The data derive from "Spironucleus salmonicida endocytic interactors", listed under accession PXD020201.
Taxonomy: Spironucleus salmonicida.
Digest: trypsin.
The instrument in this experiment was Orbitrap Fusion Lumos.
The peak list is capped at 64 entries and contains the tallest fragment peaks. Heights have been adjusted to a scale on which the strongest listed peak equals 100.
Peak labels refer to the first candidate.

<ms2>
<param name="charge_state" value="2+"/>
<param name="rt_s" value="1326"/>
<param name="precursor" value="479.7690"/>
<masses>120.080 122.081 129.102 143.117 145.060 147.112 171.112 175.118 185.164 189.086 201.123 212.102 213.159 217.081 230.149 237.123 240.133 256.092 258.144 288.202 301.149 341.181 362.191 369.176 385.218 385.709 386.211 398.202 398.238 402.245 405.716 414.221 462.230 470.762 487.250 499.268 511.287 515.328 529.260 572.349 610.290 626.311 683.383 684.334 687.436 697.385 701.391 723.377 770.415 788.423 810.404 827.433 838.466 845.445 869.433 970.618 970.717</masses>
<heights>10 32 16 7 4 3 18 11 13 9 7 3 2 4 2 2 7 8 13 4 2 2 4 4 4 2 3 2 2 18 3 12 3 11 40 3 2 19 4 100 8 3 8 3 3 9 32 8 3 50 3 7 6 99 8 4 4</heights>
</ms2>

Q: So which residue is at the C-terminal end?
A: R, that is, arginine.

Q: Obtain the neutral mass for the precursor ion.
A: M = (m/z − 1.00728) × 2 = 957.523 Da.

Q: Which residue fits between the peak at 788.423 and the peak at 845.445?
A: They sit 57.022 apart, and that matches glycine (G) (residue mass 57.021).

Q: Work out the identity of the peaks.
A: 572.349: y5 | 845.445: y8 | 788.423: y7 | 701.391: y6 | 515.328: y4 | 171.112: b2 | 402.245: y3 | 258.144: b3 | 414.221: y8-H2O^2 | 470.762: precursor-H2O^2 | 175.118: y1 | 189.086: SE-CO internal | 683.383: y6-H2O | 143.117: a2 | 240.133: b3-H2O | 827.433: y8-H2O | 217.081: SE internal | 369.176: b4-H2O | 288.202: y2 | 385.218: y3-NH3 | 145.060: GS internal | 770.415: y7-H2O | 385.709: y7-H2O^2 | 230.149: a3 | 398.238: GLNL internal

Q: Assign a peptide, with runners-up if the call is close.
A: LGSEGLNLR (prob. 99%)